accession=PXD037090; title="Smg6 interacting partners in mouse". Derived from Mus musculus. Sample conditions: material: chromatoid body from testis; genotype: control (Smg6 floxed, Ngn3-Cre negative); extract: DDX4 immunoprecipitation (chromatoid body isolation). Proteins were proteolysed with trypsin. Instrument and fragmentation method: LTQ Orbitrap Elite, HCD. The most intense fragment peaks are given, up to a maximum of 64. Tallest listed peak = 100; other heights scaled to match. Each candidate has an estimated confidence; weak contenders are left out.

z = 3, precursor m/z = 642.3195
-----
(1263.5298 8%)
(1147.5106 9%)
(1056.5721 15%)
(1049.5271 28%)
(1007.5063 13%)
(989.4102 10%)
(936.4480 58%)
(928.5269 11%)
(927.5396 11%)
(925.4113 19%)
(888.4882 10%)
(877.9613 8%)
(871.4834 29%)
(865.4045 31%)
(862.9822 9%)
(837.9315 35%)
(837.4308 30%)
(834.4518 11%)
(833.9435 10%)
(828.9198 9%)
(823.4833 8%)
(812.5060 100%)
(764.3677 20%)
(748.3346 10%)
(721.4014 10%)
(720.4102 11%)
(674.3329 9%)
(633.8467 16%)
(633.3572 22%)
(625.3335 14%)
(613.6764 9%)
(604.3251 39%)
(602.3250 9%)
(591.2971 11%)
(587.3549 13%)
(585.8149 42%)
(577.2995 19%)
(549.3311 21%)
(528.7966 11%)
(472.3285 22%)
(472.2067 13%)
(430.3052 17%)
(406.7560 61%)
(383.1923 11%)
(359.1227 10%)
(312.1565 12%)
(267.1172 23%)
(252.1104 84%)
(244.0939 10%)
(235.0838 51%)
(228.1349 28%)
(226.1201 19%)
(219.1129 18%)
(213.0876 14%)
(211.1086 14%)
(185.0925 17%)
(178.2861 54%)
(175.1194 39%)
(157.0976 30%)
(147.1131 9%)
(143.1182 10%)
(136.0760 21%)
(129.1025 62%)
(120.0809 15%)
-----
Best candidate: NHPDVANKLATC[Carbamidomethyl]PFNAR
How sure: strong
Mods: carbamidomethylation on C12; Chemical formula: C82H129N27O25S; Intensity explained: 33%; Cleavages seen: 7 of 16; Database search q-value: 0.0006; Organism: Mus musculus; Observed mass: 1923.937 Da; Stretches of unproven order: N1-H2, P3-N7, T11-C12, P13-A16
Ions assigned: 175.1194: y1 | 604.3251: y5 | 865.4045: y7 | 936.4480: y8 | 1049.5271: y9 | 837.4308: y15++ | 252.1104: b2 | 748.3346: b7 | 828.9198: y15-NH3++ | 235.0838: b2-NH3 | 312.1565: PDV internal | 383.1923: PDVA internal | 625.3335: PDVANK internal | 120.0809: imm(F) | 837.9315: y15++ M+1